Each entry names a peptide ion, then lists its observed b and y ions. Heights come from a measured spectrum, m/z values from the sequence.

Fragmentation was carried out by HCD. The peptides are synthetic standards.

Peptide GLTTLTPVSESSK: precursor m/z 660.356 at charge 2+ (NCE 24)
147.113|1[y1]  171.113|17[b2]  272.160|15[b3]  321.177|3[y3]  373.208|10[b4]  474.256|2[y9^2]  486.292|15[b5]  524.780|2[y10^2]  537.251|6[y5]  575.304|15[y11^2]
587.340|14[b6]  733.373|91[y7]  834.420|100[y8]  947.504|36[y9]  1048.552|24[y10]  1149.600|9[y11]

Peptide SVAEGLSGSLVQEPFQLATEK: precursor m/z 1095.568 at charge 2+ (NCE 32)
147.113|8[y1]  187.108|23[b2]  258.145|31[b3]  276.155|7[y2]  377.203|26[y3]  387.187|10[b4]  444.209|10[b5]  448.240|36[y4]  557.293|21[b6]  561.324|31[y5]
644.325|8[b7]  645.340|2[y11^2]  689.383|16[y6]  701.346|9[b8]  788.378|9[b9]  836.451|6[y7]  901.463|4[b10]  902.478|2[y17^2]  933.504|100[y8]  1000.531|5[b11]
1062.547|33[y9]  1128.589|2[b12]  1190.605|40[y10]  1257.632|4[b13]  1289.674|38[y11]  1402.758|15[y12]  1489.790|10[y13]  1546.811|23[y14]  1633.843|27[y15]  1746.927|2[y16]
1803.949|4[y17]

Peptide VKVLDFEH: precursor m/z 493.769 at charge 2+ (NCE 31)
156.077|94[y1]  228.171|36[b2]  285.119|13[y2]  327.239|18[b3]  432.188|19[y3]  440.323|1[b4]  444.235|48[y7^2]  547.215|24[y4]  555.350|3[b5]  660.299|51[y5]
759.367|100[y6]  831.461|4[b7]  887.462|6[y7]

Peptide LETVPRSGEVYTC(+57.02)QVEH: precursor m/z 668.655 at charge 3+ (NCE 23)
156.077|13[y1]  243.134|31[b2]  285.119|3[y2]  336.642|2[y5^2]  344.182|7[b3]  384.188|2[y3]  387.166|4[y6^2]  443.250|2[b4]  468.698|6[y7^2]  485.254|3[b9^2]
512.246|2[y4]  534.788|3[b10^2]  672.277|9[y5]  773.325|14[y6]  781.357|48[y13^2]  830.891|9[y14^2]  881.415|100[y15^2]  936.388|9[y7]  945.936|14[y16^2]  969.500|6[b9]
1068.568|9[b10]  1231.632|2[b11]

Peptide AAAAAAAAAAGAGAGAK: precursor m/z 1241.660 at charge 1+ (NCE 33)
214.119|18[b3]  275.171|14[y3]  285.156|34[b4]  346.208|12[y4]  356.193|61[b5]  403.230|36[y5]  427.230|100[b6]  474.267|26[y6]  498.267|99[b7]  531.289|75[y7]
569.304|91[b8]  602.326|57[y8]  640.341|53[b9]  673.363|51[y9]  711.378|14[b10]  744.400|36[y10]  768.400|17[b11]  815.437|26[y11]  839.437|6[b12]  886.474|19[y12]
896.458|6[b13]  957.511|11[y13]  1024.517|3[b15]  1028.548|6[y14]  1099.585|5[y15]

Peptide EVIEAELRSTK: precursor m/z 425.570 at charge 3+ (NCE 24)
147.113|2[y1]  229.118|4[b2]  302.692|4[y5^2]  367.214|6[y6^2]  402.732|43[y7^2]  467.254|100[y8^2]  491.294|1[y4]  523.796|80[y9^2]  573.330|2[y10^2]  604.378|3[y5]
733.420|3[y6]  804.457|7[y7]  933.500|2[y8]

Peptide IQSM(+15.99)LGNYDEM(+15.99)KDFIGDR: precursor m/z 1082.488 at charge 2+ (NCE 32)
175.119|69[y1]  242.150|69[b2]  290.146|6[y2]  329.182|30[b3]  347.167|93[y3]  460.251|36[y4]  476.217|29[b4]  589.301|8[b5]  607.320|100[y5]  646.323|3[b6]
722.347|54[y6]  759.830|4[y12^2]  760.366|10[b7]  788.341|17[y13^2]  844.883|18[y14^2]  850.442|24[y7]  918.401|9[y15^2]  923.429|7[b8]  961.917|39[y16^2]  997.477|19[y8]
1025.946|7[y17^2]  1038.456|10[b9]  1126.520|32[y9]  1241.547|30[y10]  1404.610|22[y11]  1518.653|11[y12]  1557.656|8[b13]  1575.674|46[y13]  1688.758|11[y14]  1922.826|7[y16]

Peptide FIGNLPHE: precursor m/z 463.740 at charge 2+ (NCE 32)
261.160|7[b2]  285.119|23[y2]  318.181|1[b3]  382.172|100[y3]  495.256|8[y4]  609.299|3[y5]  666.321|57[y6]  779.420|8[b7]

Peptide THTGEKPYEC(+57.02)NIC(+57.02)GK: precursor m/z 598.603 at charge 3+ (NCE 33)
147.113|7[y1]  204.134|20[y2]  239.114|100[b2]  340.162|10[b3]  364.165|32[y3]  376.190|1[b7^2]  397.183|2[b4]  457.722|1[b8^2]  477.249|6[y4]  522.243|2[b9^2]
526.226|5[b5]  570.744|18[y9^2]  591.292|7[y5]  602.259|2[b10^2]  634.792|12[y10^2]  654.321|4[b6]  659.280|5[b11^2]  699.313|1[y11^2]  715.822|1[b12^2]  727.824|12[y12^2]
751.323|17[y6]  778.348|43[y13^2]  880.365|14[y7]  1043.428|10[y8]  1140.481|39[y9]  1268.576|1[y10]

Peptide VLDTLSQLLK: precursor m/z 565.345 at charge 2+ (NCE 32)
147.113|4[y1]  213.160|25[b2]  260.197|3[y2]  328.187|6[b3]  373.281|6[y3]  401.755|1[y7^2]  429.234|3[b4]  501.340|3[y4]  588.372|17[y5]  701.456|15[y6]
802.503|23[y7]  917.530|100[y8]  1030.614|19[y9]

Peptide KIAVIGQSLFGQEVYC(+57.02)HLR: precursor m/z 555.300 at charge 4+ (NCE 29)
175.119|10[y1]  242.186|3[b2]  288.203|7[y2]  291.702|4[b6^2]  313.223|2[b3]  355.732|1[b7^2]  374.682|5[y5^2]  399.248|7[b8^2]  412.292|23[b4]  424.216|2[y6^2]
425.262|8[y3]  436.877|9[y10^3]  488.737|6[y7^2]  525.376|23[b5]  552.766|7[y8^2]  581.277|54[y9^2]  582.397|8[b6]  585.293|14[y4]  654.811|100[y10^2]  710.456|10[b7]
711.353|15[y11^2]  748.356|32[y5]  754.869|25[y12^2]  797.488|20[b8]  847.424|20[y6]  910.572|6[b9]  976.467|15[y7]  1104.526|2[y8]  1161.547|5[y9]

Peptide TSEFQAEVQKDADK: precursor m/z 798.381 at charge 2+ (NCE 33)
147.113|20[y1]  189.087|27[b2]  262.140|18[y2]  318.130|44[b3]  333.177|25[y3]  448.204|29[y4]  465.198|17[b4]  502.256|2[y9^2]  566.286|8[y10^2]  576.299|31[y5]
593.257|8[b5]  632.296|1[b11^2]  639.820|27[y11^2]  664.294|7[b6]  704.357|48[y6]  747.857|12[y13^2]  793.336|6[b7]  803.426|39[y7]  892.405|4[b8]  932.468|48[y8]
1003.505|100[y9]  1131.564|29[y10]  1263.585|7[b11]  1278.632|25[y11]  1334.622|3[b12]  1407.675|6[y12]  1449.649|4[b13]